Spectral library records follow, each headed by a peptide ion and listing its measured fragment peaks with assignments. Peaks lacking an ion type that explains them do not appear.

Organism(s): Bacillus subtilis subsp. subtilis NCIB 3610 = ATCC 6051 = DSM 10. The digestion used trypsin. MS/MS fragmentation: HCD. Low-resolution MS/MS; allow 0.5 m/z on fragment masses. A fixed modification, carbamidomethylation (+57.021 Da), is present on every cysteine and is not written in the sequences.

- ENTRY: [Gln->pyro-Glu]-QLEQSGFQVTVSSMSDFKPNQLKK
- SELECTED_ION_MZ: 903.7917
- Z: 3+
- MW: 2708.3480
- 225.16 = 0.47 b2
- 354.08 = 0.53 b3
- 388.19 = 0.33 y3
- 482.12 = 0.51 b4
- 498.15 = 0.28 y4-H2O or y13-H2O 3+
- 516.07 = 0.32 y4
- 569.15 = 0.34 b5
- 727.30 = 1.00 y6
- 755.29 = 0.43 y13 2+
- 804.72 = 0.30 y14 2+
- 855.40 = 0.43 y7 or y15 2+
- 969.12 = 0.48 y17 2+
- 1114.78 = 0.57 y20 2+
Confidence: 99%

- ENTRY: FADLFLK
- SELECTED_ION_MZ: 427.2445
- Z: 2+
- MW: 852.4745
- 219.06 = 0.29 b2
- 242.17 = 0.08 y2-H2O
- 260.26 = 0.38 y2
- 334.14 = 0.11 b3
- 447.10 = 0.16 b4
- 520.29 = 0.22 y4
- 521.22 = 0.06 y4 M+1
- 635.29 = 0.99 y5
- 636.34 = 0.11 y5 M+1
- 706.30 = 1.00 y6
Confidence: 98%

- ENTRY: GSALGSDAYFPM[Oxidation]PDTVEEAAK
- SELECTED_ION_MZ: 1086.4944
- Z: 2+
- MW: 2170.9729
- 216.09 = 0.14 b3
- 218.29 = 0.17 y2
- 289.21 = 0.26 y3
- 301.25 = 0.15 a4
- 311.22 = 0.12 b4-H2O
- 329.10 = 0.14 b4
- 358.24 = 0.11 a5
- 418.12 = 0.17 y4
- 455.25 = 0.11 b6-H2O
- 547.21 = 0.26 y5
- 570.00 = 0.10 b7-H2O
- 641.13 = 0.38 b8-H2O
- 646.21 = 0.14 y6
- 659.19 = 0.14 b8
- 675.84 = 0.10 y12 2+
- 747.38 = 0.43 y7
- 804.30 = 0.20 b9-H2O
- 822.13 = 0.15 b9
- 922.31 = 0.13 y17 2+
- 951.30 = 0.16 b10-H2O
- 959.39 = 1.00 y9
- 960.39 = 0.22 y9 M+1
- 969.36 = 0.13 b10
- 1185.42 = 0.12 y11-H2O or a12
Confidence: 99%

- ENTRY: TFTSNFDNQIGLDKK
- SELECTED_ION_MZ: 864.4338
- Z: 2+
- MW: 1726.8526
- 221.10 = 1.00 a2
- 249.11 = 0.34 b2
- 257.21 = 0.04 y2-H2O
- 275.27 = 0.28 y2
- 350.12 = 0.08 b3
- 390.25 = 0.11 y3
- 391.19 = 0.04 y3 M+1
- 419.19 = 0.04 b4-H2O
- 503.23 = 0.06 y4
- 534.13 = 0.05 b5-NH3
- 542.22 = 0.04 y5-H2O
- 560.19 = 0.27 y5
- 655.35 = 0.03 y6-H2O
- 673.28 = 0.11 y6
- 681.26 = 0.04 b6-NH3
- 1030.44 = 0.09 y9
- 1177.51 = 0.06 y10
Confidence: 99%

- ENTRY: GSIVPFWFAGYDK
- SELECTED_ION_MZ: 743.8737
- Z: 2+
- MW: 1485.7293
- 230.05 = 0.08 a3
- 240.11 = 1.00 b3-H2O
- 245.13 = 0.17 y2-NH3
- 258.12 = 0.46 b3
- 262.15 = 0.07 y2
- 329.20 = 0.14 a4
- 357.23 = 0.15 b4
- 425.21 = 0.06 y3
- 454.12 = 0.05 b5
- 482.18 = 0.15 y4
- 553.21 = 0.21 y5
- 565.79 = 0.21 y9 2+
- 700.20 = 0.19 y6
- 701.08 = 0.07 y6 M+1
- 869.34 = 0.07 y7-NH3
- 886.30 = 0.24 y7
- 887.29 = 0.07 y7 M+1
- 1033.42 = 0.11 y8
- 1130.50 = 0.86 y9
- 1131.52 = 0.41 y9 M+1
Confidence: 99%

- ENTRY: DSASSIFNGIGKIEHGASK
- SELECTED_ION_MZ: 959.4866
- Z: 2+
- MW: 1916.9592
- 203.15 = 0.21 b2
- 234.20 = 0.41 y2
- 246.04 = 0.49 a3
- 256.05 = 0.47 b3-H2O
- 274.05 = 0.26 b3
- 305.16 = 0.26 y3
- 343.17 = 0.41 b4-H2O
- 361.08 = 0.48 b4
- 362.13 = 0.81 y4
- 363.16 = 0.25 y4 M+1
- 430.12 = 0.78 b5-H2O
- 431.28 = 0.27 b5-H2O M+1
- 448.21 = 0.25 b5
- 499.21 = 1.00 y5
- 500.23 = 0.27 y5 M+1
- 543.22 = 0.61 b6-H2O
- 544.28 = 0.19 b6-H2O M+1
- 561.19 = 0.17 b6
- 628.12 = 0.39 y6
- 741.37 = 0.27 y7
- 779.65 = 0.20 y15 2+
- 926.42 = 0.57 y9
- 950.68 = 0.38 precursor-H2O 2+
- 951.44 = 0.53 precursor-NH3 2+
- 1096.43 = 0.31 y11
Confidence: 99%